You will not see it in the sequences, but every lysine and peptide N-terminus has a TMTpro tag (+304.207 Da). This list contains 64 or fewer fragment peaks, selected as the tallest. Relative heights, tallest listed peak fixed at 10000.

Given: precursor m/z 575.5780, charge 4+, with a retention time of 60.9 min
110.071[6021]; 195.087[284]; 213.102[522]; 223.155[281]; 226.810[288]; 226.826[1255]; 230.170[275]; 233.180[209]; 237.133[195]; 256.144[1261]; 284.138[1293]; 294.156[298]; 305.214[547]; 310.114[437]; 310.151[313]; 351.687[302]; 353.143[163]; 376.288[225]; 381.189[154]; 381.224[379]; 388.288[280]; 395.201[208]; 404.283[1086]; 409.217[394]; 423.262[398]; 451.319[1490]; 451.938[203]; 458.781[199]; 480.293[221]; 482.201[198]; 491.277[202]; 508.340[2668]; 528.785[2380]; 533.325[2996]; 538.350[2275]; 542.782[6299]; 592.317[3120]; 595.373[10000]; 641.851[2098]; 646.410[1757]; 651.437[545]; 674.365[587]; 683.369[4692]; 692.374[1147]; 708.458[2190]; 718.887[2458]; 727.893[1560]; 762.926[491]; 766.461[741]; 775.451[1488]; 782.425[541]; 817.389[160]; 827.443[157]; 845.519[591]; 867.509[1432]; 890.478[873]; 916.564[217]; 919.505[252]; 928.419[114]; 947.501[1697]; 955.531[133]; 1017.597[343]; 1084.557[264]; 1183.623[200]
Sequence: VELEN(deam)GHVVTAHISGK - 99%
Mods: deamidation on N5 | Precursor mass error: +0.0 ppm | Matched intensity: 78% | Backbone bonds with an ion: 15 of 15 | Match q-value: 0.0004 | Residues whose order the peaks leave open: none
Fragment assignments: 110.071 -> imm. H; 195.087 -> int. GH; 237.133 -> int. HV; 294.156 -> int. GHV; 305.214 -> whole tag; 310.114 -> int. N(deam)GH; 310.151 -> int. TAH; 376.288 -> a1; 395.201 -> int. HISG; 404.283 -> b1; 409.217 -> int. VTAH; 423.262 -> y5++; 451.319 -> y1; 458.781 -> y6++; 508.340 -> y2; 533.325 -> b2; 542.782 -> b7++; 592.317 -> b8++; 595.373 -> y3; 641.851 -> b9++; 646.410 -> b3; 683.369 -> b10-H2O++; 692.374 -> b10++; 708.458 -> y4; 718.887 -> b11-H2O++; 727.893 -> b11++; 762.926 -> y12++; 775.451 -> b4; 827.443 -> y13++; 845.519 -> y5; 890.478 -> b5; 919.505 -> a6; 947.501 -> b6; 1017.597 -> y7; 1084.557 -> b7; 1183.623 -> b8

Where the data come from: The proteins had been digested by trypsin. The mass spectrometer was Orbitrap Fusion Lumos.